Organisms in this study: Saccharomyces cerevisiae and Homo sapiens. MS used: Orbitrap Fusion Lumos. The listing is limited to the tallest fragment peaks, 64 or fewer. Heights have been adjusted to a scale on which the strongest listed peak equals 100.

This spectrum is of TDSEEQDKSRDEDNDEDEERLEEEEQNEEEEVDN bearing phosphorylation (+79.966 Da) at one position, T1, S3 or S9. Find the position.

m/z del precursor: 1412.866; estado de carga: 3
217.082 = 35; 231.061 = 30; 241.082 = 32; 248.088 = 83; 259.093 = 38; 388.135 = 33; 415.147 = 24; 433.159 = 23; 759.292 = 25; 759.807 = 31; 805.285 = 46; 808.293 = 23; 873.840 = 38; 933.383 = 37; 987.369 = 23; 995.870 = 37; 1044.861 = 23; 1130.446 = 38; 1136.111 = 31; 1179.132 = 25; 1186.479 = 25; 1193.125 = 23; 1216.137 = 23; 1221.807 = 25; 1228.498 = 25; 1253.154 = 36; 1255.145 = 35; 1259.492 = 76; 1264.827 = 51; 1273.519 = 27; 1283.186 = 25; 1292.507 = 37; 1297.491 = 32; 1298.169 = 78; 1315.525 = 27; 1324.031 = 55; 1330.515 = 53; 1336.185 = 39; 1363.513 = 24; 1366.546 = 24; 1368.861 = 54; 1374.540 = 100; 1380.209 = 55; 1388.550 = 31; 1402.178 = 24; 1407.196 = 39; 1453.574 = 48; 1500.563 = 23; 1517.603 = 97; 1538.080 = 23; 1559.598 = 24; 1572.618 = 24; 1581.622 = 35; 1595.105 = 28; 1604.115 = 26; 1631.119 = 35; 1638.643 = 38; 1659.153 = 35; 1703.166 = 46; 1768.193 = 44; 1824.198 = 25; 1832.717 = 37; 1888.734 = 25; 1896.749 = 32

Placement on S9 fits b4 at 433.159, b7 at 805.285 and b8 at 933.383; placement on S3 does not. S9 accounts for b2 at 217.082, b7 at 805.285 and b8 at 933.383, which T1 cannot do. The location is S9: TDSEEQDKS(+79.97)RDEDNDEDEERLEEEEQNEEEEVDN.

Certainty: very high, 98%
Assigned peaks: {"b2": 217.08, "y2-NH3": 231.06, "internal EE-H2O": 241.08, "y2": 248.09, "internal EE": 259.09, "internal EEE": 388.14, "b4-H2O": 415.15, "b4": 433.16, "b7": 805.29, "b13++": 808.29, "b15-H3PO4++": 873.84, "b8": 933.38, "b17-H3PO4++": 995.87, "b17++": 1044.86, "b11-H3PO4": 1273.52, "b22-H3PO4++": 1324.03, "y11": 1363.51, "prec-H3PO4+++": 1380.21, "b23-H3PO4++": 1388.55, "prec-NH3+++": 1407.20, "b12": 1500.56, "b13-H3PO4": 1517.60, "b26-H3PO4++": 1581.62, "b27-H3PO4++": 1638.64, "b28-H3PO4++": 1703.17, "b31-H3PO4++": 1896.75}